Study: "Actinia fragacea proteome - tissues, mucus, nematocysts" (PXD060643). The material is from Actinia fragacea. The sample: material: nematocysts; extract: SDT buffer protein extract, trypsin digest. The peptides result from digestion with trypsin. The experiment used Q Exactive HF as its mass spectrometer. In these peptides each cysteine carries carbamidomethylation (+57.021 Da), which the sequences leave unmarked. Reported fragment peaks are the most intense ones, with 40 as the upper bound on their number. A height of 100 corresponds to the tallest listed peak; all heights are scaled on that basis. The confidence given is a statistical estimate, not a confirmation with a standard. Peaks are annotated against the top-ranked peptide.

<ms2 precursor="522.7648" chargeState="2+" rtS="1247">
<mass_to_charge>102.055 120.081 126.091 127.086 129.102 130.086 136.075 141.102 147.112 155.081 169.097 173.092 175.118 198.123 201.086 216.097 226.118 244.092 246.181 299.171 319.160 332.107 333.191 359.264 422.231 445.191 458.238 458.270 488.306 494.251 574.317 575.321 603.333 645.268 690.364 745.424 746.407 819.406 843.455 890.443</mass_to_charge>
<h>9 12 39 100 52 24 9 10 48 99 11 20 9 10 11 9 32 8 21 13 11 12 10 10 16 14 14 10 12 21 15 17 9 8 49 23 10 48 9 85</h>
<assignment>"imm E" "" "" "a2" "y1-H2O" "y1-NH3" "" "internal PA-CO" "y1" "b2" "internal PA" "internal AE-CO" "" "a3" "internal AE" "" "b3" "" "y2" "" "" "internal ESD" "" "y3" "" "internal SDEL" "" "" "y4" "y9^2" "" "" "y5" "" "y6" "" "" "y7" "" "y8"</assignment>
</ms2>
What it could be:
#1 GPAESDELVK, probability 99%
Formula: C44H73N11O18 | Monoisotopic mass: 1043.5135 Da | Matched intensity: 75% | Backbone bonds with an ion: 9 of 9 | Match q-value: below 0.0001 | Precursor neutral mass: 1043.515 Da